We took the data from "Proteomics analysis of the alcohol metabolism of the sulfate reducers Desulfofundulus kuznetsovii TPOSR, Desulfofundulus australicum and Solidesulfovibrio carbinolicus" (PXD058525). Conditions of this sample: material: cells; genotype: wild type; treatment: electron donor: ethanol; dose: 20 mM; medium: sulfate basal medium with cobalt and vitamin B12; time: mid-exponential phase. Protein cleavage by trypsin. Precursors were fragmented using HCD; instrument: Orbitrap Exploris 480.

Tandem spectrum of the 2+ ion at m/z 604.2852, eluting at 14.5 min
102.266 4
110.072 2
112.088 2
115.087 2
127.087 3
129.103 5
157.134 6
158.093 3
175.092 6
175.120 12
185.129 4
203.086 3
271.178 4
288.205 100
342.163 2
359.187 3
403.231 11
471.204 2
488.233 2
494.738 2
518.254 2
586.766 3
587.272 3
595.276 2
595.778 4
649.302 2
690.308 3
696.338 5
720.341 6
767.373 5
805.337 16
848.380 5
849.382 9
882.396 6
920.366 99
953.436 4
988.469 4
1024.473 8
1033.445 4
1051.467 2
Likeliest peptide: AMREAMDDLR - 0.99
Monoisotopic mass: 1206.5485 Da
Bond coverage: 8 of 9
Ion assignments: 175.120 (y1), 288.205 (y2), 403.231 (y3), 518.254 (y4), 649.302 (y5), 720.341 (y6), 849.382 (y7), 203.086 (b2), 359.187 (b3), 488.233 (b4), 690.308 (b6), 805.337 (b7), 920.366 (b8), 1033.445 (b9), 158.093 (y1-NH3), 271.178 (y2-NH3), 988.469 (y8-NH3), 494.738 (y8-NH3++), 342.163 (b3-NH3), 471.204 (b4-NH3), 175.092 (a2), 595.276 (precursor-H2O++), 595.778 (precursor-NH3++), 112.088 (Imm-R-NH3)
Probably co-isolated: AIAADAGATYER (2+, m/z 604.80): 185.129 (b2), 696.338 (y6), 767.373 (y7), 882.396 (y8), 953.436 (y9), 1024.473 (y10)